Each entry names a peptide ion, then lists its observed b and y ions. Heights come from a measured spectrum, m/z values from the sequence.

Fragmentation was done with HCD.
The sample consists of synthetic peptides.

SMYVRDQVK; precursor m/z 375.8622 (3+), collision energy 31
147.1128 | 59 [y(1)]
219.0798 | 11 [b(2)]
246.1812 | 12 [y(2)]
323.1876 | 3 [y(5)^2+]
372.7218 | 18 [y(6)^2+]
374.2398 | 5 [y(3)]
454.2534 | 100 [y(7)^2+]
489.2667 | 4 [y(4)]
519.7737 | 19 [y(8)^2+]
645.3679 | 13 [y(5)]
744.4363 | 15 [y(6)]
752.3396 | 1 [b(6)]
880.3982 | 1 [b(7)]
907.4996 | 7 [y(7)]

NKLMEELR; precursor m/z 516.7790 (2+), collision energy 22
175.1190 | 5 [y(1)]
243.1452 | 38 [b(2)]
288.2030 | 17 [y(2)]
356.2292 | 30 [b(3)]
417.2456 | 6 [y(3)]
459.7575 | 17 [y(7)^2+]
487.2697 | 7 [b(4)]
546.2882 | 15 [y(4)]
616.3123 | 3 [b(5)]
677.3287 | 64 [y(5)]
745.3549 | 11 [b(6)]
790.4128 | 100 [y(6)]
858.4390 | 3 [b(7)]

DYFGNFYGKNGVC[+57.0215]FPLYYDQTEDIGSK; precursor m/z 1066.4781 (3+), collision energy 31
147.1128 | 10 [y(1)]
234.1448 | 11 [y(2)]
279.0975 | 60 [b(2)]
291.1663 | 62 [y(3)]
404.2504 | 54 [y(4)]
426.1660 | 14 [b(3)]
483.1874 | 11 [b(4)]
519.2773 | 34 [y(5)]
578.2618 | 6 [y(10)^2+]
597.2303 | 11 [b(5)]
632.2751 | 4 [b(11)^2+]
648.3199 | 25 [y(6)]
681.8093 | 6 [b(12)^2+]
744.2988 | 35 [b(6)]
749.3676 | 45 [y(7)]
761.8246 | 3 [b(13)^2+]
764.8619 | 33 [y(13)^2+]
838.3961 | 17 [y(14)^2+]
877.4261 | 34 [y(8)]
907.3621 | 10 [b(7)]
964.3835 | 3 [b(8)]
992.4531 | 72 [y(9)]
1155.5165 | 100 [y(10)]
1206.5215 | 8 [b(10)]
1227.5677 | 4 [y(21)^2+]
1263.5430 | 10 [b(11)]
1318.5797 | 67 [y(11)]
1362.6113 | 11 [b(12)]
1386.6342 | 3 [y(24)^2+]
1431.6638 | 23 [y(12)]
1522.6420 | 4 [b(13)]
1528.7166 | 56 [y(13)]
1675.7850 | 3 [y(14)]

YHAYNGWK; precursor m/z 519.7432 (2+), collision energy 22
147.1128 | 10 [y(1)]
301.1295 | 73 [b(2)]
372.1666 | 12 [b(3)]
438.2116 | 72 [y(7)^2+]
667.3198 | 15 [y(5)]
706.2944 | 4 [b(6)]
738.3569 | 100 [y(6)]
875.4158 | 2 [y(7)]
892.3737 | 10 [b(7)]

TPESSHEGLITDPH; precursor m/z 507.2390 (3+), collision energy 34
156.0768 | 45 [y(1)]
199.1077 | 12 [b(2)]
253.1295 | 100 [y(2)]
291.6477 | 1 [y(5)^2+]
320.1403 | 4 [b(6)^2+]
328.1503 | 1 [b(3)]
368.1565 | 2 [y(3)]
384.6616 | 3 [b(7)^2+]
413.1723 | 10 [b(8)^2+]
415.1823 | 1 [b(4)]
469.2041 | 6 [y(4)]
469.7143 | 4 [b(9)^2+]
502.2144 | 1 [b(5)]
509.7513 | 1 [y(9)^2+]
526.2563 | 1 [b(10)^2+]
576.7802 | 1 [b(11)^2+]
582.2882 | 4 [y(5)]
596.7833 | 1 [y(11)^2+]
634.2937 | 1 [b(12)^2+]
639.2733 | 2 [b(6)]
661.3046 | 1 [y(12)^2+]
695.3723 | 1 [y(6)]
709.8309 | 1 [y(13)^2+]
752.3937 | 3 [y(7)]
768.3159 | 1 [b(7)]
825.3373 | 2 [b(8)]
881.4363 | 1 [y(8)]
938.4214 | 4 [b(9)]
1267.5801 | 1 [b(12)]

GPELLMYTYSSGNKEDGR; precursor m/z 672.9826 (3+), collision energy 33
155.0815 | 58 [b(2)]
175.1190 | 7 [y(1)]
232.1404 | 64 [y(2)]
284.1241 | 100 [b(3)]
347.1674 | 9 [y(3)]
388.1883 | 1 [y(7)^2+]
397.2082 | 28 [b(4)]
431.7043 | 6 [y(8)^2+]
475.2203 | 12 [y(9)^2+]
476.2100 | 12 [y(4)]
510.2922 | 8 [b(5)]
556.7520 | 21 [y(10)^2+]
604.3049 | 7 [y(5)]
607.2758 | 37 [y(11)^2+]
641.3327 | 3 [b(6)]
688.8075 | 55 [y(12)^2+]
718.3478 | 6 [y(6)]
754.3278 | 55 [y(13)^2+]
775.3693 | 18 [y(7)]
804.3961 | 1 [b(7)]
810.8698 | 38 [y(14)^2+]
862.4013 | 26 [y(8)]
867.4118 | 15 [y(15)^2+]
931.9331 | 6 [y(16)^2+]
949.4333 | 44 [y(9)]
1112.4967 | 27 [y(10)]
1213.5443 | 25 [y(11)]
1376.6077 | 12 [y(12)]
1507.6482 | 3 [y(13)]

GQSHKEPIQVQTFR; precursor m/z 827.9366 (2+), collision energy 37
175.1190 | 11 [y(1)]
186.0873 | 6 [b(2)]
273.1194 | 2 [b(3)]
410.1783 | 12 [b(4)]
538.2732 | 15 [b(5)]
551.2936 | 6 [y(4)]
623.3511 | 2 [y(10)^2+]
650.3621 | 2 [y(5)]
667.3158 | 13 [b(6)]
691.8806 | 3 [y(11)^2+]
778.4206 | 7 [y(6)]
877.4526 | 2 [b(8)]
891.5047 | 2 [y(7)]
988.5574 | 100 [y(8)]
1117.6000 | 46 [y(9)]
1245.6949 | 29 [y(10)]
1382.7539 | 2 [y(11)]

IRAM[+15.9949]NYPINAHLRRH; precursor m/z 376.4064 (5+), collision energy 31
135.5999 | 1 [b(2)^2+]
156.0768 | 39 [y(1)]
240.1455 | 1 [y(5)^3+]
244.6361 | 5 [b(4)^2+]
263.8246 | 1 [y(6)^3+]
270.1924 | 14 [b(2)]
291.1852 | 8 [y(4)^2+]
301.6576 | 5 [b(5)^2+]
312.1779 | 2 [y(2)]
341.2296 | 14 [b(3)]
359.7146 | 7 [y(5)^2+]
371.8845 | 38 [y(9)^3+]
383.1892 | 4 [b(6)^2+]
395.2332 | 14 [y(6)^2+]
452.2546 | 100 [y(7)^2+]
488.2577 | 17 [b(8)^2+]
488.2650 | 17 [b(4)]
508.7967 | 66 [y(8)^2+]
557.3231 | 41 [y(9)^2+]
602.3079 | 44 [b(5)]
765.3712 | 4 [b(6)]